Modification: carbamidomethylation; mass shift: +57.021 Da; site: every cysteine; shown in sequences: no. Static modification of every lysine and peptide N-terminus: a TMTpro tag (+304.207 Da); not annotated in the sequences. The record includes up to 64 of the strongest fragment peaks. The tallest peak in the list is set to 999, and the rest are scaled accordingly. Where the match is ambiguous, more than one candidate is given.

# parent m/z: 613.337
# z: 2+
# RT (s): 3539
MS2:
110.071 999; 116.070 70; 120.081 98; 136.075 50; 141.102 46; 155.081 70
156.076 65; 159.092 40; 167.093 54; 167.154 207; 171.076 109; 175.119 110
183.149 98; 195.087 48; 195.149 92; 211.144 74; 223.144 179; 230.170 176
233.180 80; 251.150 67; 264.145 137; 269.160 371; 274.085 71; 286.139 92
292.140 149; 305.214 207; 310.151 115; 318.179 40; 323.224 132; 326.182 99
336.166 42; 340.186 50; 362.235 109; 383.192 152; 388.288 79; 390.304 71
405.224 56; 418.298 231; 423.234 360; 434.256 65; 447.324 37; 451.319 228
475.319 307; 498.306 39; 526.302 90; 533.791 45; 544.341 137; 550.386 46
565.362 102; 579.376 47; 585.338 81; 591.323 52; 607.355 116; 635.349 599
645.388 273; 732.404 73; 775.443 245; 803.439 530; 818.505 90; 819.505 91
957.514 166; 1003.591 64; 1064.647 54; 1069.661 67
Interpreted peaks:
| m/z | ion |
|---|---|
| 110.071 | imm(H) |
| 155.081 | int PG |
| 167.093 | int GH-CO |
| 195.087 | int GH |
| 251.150 | y(2)-H2O |
| 269.160 | y(2) |
| 292.140 | int PGH |
| 305.214 | intact tag |
| 326.182 | y(3) |
| 390.304 | a(1) |
| 405.224 | y(4)-H2O |
| 418.298 | b(1) |
| 423.234 | y(4) |
| 447.324 | a(2) |
| 475.319 | b(2) |
| 591.323 | y(6) |
| 607.355 | a(3) |
| 635.349 | b(3) |
| 732.404 | b(4) |
| 775.443 | a(5) |
| 803.439 | b(5) |
| 957.514 | b(7) |
Best candidate: LGCPAPGHL
Assignment confidence: high, 99%
Mods: only the fixed ones; Intensity explained: 55%; Bond coverage: 7 of 8; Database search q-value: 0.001; From protein: Vitronectin (VTN, P04004); Taxon: Homo sapiens

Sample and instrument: The sample was sourced from Homo sapiens. Proteolysis was carried out with trypsin. These are HCD spectra acquired on Orbitrap Exploris 480.